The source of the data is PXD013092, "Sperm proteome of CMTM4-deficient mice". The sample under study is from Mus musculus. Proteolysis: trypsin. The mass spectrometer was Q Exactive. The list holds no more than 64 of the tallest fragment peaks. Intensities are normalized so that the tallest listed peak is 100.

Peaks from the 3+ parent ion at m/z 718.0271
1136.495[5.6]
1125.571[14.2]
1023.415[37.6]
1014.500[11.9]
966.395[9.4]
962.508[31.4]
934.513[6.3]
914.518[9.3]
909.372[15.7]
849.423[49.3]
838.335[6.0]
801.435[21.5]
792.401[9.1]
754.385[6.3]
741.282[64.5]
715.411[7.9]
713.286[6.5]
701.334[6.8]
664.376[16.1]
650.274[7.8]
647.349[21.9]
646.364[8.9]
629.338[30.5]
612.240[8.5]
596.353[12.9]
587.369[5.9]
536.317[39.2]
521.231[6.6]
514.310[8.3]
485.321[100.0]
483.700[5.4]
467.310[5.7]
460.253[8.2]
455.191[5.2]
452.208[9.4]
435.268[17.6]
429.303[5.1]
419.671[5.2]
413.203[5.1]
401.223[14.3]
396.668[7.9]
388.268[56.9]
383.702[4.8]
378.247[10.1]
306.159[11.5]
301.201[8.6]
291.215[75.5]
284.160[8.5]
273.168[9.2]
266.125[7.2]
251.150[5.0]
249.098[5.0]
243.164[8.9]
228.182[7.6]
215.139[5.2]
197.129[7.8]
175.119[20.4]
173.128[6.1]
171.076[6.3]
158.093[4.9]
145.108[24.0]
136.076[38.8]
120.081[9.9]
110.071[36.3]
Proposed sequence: [iTRAQ4plex]-FC[Carbamidomethyl]C[Carbamidomethyl]EPAGGLTSLTEPPK[iTRAQ4plex]
Est. probability: 0.99
Elemental formula: C88[13C]6H150N22[15N]2O29S2
Theoretical neutral mass: 2151.0584 Da
Mass error: +0.5 ppm
Cleavages seen: 12 of 16
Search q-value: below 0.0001
Source protein: NADH dehydrogenase [ubiquinone] flavoprotein 2, mitochondrial (Ndufv2, Q9D6J6)
Protein positions: 222-238
Precursor neutral mass: 2151.059 Da
Residues the ladder does not order: F1-C2, T10-L12, T13-E14
Annotated peaks:
mz,ion
291.215,y1
388.268,y2
485.321,y3
243.164,y3++
715.411,y5
452.208,b2
612.240,b3
741.282,b4
838.335,b5
909.372,b6
966.395,b7
1023.415,b8
1136.495,b9
467.310,y3-H2O
596.353,y4-H2O
713.286,a4
197.129,internal-LT-H2O
215.139,internal-LT
120.081,imm. F
145.108,tag ion